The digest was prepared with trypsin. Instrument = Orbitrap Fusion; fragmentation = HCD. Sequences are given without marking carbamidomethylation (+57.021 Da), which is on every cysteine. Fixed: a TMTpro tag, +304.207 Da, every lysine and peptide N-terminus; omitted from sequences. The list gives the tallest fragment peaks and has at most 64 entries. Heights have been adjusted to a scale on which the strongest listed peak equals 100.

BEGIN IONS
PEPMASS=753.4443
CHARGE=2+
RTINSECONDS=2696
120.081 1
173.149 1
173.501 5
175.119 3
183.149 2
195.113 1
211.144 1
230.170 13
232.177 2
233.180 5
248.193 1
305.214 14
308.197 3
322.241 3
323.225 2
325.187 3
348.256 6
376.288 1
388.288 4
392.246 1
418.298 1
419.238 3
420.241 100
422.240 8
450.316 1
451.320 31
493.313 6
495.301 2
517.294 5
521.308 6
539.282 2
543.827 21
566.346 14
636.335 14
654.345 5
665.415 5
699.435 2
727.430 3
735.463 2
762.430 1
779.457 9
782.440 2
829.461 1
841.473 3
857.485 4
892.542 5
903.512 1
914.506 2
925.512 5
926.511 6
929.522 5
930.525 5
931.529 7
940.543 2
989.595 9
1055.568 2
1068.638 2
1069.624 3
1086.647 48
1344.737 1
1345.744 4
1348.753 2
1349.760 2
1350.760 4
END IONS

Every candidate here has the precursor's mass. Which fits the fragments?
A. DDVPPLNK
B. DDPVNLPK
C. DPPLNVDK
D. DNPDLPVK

C.

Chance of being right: 0.99
Assignments:
183.149 → internal PL-CO
195.113 → internal PP
211.144 → internal PL
305.214 → whole tag
308.197 → internal PPL
325.187 → internal PLN
392.246 → a(1)
420.241 → b(1)
422.240 → internal PPLN
451.320 → y(1)
495.301 → y(6)++
517.294 → b(2)
521.308 → internal PPLNV
539.282 → internal PLNVD
543.827 → y(7)++
566.346 → y(2)
636.335 → internal PPLNVD
665.415 → y(3)
699.435 → a(4)
727.430 → b(4)
762.430 → y(4)-NH3
779.457 → y(4)
841.473 → b(5)
892.542 → y(5)
940.543 → b(6)
989.595 → y(6)
1055.568 → b(7)
1068.638 → y(7)-H2O
1069.624 → y(7)-NH3
1086.647 → y(7)